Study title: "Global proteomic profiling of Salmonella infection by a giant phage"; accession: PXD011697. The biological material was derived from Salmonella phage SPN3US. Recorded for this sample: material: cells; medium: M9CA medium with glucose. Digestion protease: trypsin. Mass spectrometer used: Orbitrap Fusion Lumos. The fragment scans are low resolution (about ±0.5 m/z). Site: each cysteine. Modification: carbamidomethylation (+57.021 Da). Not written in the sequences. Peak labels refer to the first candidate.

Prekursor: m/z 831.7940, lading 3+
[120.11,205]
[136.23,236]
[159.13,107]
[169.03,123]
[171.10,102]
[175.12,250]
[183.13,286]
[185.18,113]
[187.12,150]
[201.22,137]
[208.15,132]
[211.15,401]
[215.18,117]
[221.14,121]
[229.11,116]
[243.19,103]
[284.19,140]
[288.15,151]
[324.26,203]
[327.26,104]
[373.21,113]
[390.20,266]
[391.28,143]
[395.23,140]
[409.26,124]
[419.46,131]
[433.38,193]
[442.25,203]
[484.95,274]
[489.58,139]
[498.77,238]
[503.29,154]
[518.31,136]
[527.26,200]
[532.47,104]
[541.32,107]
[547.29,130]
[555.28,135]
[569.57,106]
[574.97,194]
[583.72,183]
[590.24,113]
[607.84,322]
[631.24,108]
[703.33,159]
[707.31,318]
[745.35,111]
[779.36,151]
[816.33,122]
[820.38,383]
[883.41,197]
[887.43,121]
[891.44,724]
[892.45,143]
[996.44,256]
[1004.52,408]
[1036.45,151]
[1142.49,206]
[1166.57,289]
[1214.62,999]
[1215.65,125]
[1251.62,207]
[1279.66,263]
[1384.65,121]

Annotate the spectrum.
  175.12 y1 +R
  288.15 y2 +L
  547.29 y4 +QM
  707.31 y5 +C
  820.38 y6 +L
  891.44 y7 +A
  1004.52 y8 +I
  1214.62 y10 +PL
  607.84 y10²⁺
  1384.65 y12 +GL
  243.19 b2 +LE
  883.41 b8
  442.25 b8²⁺
  996.44 b9 +L
  498.77 b9²⁺
  555.28 b10²⁺ +I
  1166.57 b11 +G
  583.72 b11²⁺
  1279.66 b12 +L
  745.35 b14²⁺ +PL
  574.97 b11-H2O²⁺
  215.18 a2
  892.45 y7 M+1
  1215.65 y10 M+1

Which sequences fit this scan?
LEGRDPNTLIGLPLIALCQMLR
Conf.: 0.99

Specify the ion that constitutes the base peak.
That's y10 at m/z 1214.62, in other words the last 10 residues (PLIALCQMLR), charge 1+.

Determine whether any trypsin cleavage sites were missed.
The enzyme failed to cut after R4, giving a count of 1.

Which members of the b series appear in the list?
b2, b8, b9, b10, b11, b12 and b14.